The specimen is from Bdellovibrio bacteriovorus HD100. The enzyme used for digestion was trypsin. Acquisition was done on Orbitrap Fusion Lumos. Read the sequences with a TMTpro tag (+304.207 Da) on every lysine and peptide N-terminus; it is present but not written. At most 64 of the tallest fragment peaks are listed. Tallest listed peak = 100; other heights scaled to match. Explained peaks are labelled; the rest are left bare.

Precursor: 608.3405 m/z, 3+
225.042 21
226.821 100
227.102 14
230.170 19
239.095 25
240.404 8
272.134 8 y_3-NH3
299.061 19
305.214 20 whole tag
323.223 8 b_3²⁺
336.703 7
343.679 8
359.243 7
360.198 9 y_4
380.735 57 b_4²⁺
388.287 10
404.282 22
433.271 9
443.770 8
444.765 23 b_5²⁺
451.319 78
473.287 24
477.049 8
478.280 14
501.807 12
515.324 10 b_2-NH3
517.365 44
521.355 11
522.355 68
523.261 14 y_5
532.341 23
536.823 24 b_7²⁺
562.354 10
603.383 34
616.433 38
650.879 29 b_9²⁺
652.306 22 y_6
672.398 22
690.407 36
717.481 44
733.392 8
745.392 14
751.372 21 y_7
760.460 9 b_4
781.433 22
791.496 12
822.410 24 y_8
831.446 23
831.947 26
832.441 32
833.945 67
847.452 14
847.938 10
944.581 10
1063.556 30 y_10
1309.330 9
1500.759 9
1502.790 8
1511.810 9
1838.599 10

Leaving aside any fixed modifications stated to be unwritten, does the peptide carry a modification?
None.

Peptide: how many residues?
Residue count: 14.

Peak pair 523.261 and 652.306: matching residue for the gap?
The spacing comes out at 129.045. That corresponds to glutamate (E), residue mass 129.043.

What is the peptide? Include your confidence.
RALDQLAVEYAGGR - 99%

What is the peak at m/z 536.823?
m/z 536.823, ion b_7²⁺, the first 7 residues (RALDQLA), charge 2+.

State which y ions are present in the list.
y4, y5, y6, y7, y8 and y10.

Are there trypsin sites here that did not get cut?
Missed cleavage count: 1; located after R1.